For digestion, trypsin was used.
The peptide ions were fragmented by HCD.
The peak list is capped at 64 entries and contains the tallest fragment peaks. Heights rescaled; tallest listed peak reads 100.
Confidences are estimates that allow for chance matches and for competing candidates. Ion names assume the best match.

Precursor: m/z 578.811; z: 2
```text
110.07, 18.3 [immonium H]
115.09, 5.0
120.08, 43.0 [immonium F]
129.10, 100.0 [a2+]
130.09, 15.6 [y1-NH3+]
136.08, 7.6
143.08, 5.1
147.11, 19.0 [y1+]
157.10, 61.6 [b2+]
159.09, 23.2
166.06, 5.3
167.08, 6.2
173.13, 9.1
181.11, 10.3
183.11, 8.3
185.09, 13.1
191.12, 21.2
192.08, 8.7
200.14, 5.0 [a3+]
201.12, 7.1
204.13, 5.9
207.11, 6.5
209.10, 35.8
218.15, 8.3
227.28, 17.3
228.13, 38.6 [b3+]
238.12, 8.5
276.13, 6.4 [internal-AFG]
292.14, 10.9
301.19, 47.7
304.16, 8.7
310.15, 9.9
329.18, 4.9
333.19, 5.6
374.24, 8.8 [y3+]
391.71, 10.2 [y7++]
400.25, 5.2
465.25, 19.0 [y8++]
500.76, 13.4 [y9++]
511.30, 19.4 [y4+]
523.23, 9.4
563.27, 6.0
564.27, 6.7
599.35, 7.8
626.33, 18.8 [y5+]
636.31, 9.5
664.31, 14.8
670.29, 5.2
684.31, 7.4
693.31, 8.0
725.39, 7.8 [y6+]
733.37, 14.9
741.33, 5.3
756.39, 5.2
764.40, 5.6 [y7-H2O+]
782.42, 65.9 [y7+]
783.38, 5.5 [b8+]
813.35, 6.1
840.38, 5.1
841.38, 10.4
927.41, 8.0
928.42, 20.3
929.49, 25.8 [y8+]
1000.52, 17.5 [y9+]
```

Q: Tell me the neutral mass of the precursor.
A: That works out to 1155.607 Da: (m/z − 1.00728) × 2.

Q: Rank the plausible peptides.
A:
1. GVAFGVDHNLK (prob. 99%)

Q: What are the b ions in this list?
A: b2, b3 and b8.

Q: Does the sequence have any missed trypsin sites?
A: None.

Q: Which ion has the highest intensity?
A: You are looking at a2+ at m/z 129.10, which corresponds to the first 2 residues (GV), charge 1+, minus CO.

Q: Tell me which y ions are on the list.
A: y1, y3, y4, y5, y6, y7, y8 and y9.